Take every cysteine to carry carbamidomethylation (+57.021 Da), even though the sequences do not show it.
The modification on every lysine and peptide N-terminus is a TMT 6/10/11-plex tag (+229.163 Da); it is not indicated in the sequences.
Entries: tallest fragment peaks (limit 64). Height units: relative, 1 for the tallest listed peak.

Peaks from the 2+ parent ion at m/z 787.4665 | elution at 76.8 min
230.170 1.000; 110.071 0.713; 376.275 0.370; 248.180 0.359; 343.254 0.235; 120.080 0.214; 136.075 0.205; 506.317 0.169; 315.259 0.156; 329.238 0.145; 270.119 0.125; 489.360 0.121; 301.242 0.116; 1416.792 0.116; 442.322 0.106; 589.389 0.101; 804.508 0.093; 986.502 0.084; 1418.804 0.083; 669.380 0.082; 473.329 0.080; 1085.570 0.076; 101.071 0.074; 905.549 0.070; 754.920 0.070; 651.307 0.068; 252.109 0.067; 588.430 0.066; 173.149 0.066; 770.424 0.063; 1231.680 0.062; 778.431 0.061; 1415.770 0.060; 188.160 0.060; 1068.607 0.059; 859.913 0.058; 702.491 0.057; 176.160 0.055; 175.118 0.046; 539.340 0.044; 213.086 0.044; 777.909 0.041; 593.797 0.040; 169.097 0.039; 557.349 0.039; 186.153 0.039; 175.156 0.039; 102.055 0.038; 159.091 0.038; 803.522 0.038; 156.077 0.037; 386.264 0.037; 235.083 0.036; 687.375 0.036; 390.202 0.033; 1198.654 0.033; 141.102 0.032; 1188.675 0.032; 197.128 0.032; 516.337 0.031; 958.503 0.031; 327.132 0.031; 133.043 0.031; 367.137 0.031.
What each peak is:
imm E 102.055
imm Y 136.075
cleaved tag 230.170
a1 315.259
b1 343.254
y1 376.275
y2 489.360
b2 506.317
y3 588.430
b3 669.380
b4 770.424
y5 804.508
y6 905.549
a6 958.503
b6 986.502
y7 1068.607
b7 1085.570
b8 1198.654
y8 1231.680
Call: LYYTSEVIK, 99%
Modifications: only the fixed ones | Theoretical neutral mass: 1572.9169 Da | Error: +1.0 ppm | Explained intensity: 45% | Bonds covered: 7 of 8 | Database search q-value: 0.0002 | Observed mass: 1572.918 Da | Residues whose order the peaks leave open: S5-E6

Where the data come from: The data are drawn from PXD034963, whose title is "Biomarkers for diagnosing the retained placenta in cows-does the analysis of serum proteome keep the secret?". In terms of species, the sample is from Bos taurus. Recorded for this sample: material: serum; time: 12-24 h after calving; mixed groups: retained placenta and physiologic puerperium samples plus pooled internal standard. The proteins had been digested by trypsin. The instrument in this experiment was Q Exactive.